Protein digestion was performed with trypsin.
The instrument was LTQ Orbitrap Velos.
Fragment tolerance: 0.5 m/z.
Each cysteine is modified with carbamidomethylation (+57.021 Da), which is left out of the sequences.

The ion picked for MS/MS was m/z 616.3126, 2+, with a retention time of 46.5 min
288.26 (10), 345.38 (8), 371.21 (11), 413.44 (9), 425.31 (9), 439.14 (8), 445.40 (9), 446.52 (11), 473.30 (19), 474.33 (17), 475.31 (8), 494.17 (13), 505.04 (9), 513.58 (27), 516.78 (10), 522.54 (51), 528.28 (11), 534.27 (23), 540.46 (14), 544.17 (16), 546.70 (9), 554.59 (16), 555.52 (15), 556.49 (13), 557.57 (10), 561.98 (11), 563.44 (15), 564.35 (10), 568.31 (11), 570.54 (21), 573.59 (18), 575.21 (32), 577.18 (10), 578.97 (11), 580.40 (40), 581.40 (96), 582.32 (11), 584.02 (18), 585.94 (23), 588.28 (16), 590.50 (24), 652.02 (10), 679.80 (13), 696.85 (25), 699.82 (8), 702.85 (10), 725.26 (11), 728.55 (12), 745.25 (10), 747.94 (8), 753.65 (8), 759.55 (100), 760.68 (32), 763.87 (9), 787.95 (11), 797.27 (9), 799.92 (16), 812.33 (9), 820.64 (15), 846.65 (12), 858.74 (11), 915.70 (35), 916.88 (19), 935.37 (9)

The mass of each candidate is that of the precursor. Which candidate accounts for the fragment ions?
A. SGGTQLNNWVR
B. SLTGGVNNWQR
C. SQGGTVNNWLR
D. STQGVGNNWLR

Candidate D: STQGVGNNWLR. Matches (b and y ions) = 1 for A, 0 for B, 4 for C and 9 for D.

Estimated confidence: confident, 99%
Peaks accounted for: 288.26 is y2 | 588.28 is y4 | 759.55 is y6 | 915.70 is y8 | 522.54 is y9++ | 473.30 is b5 | 760.68 is y6 iso1 | 916.88 is y8 iso1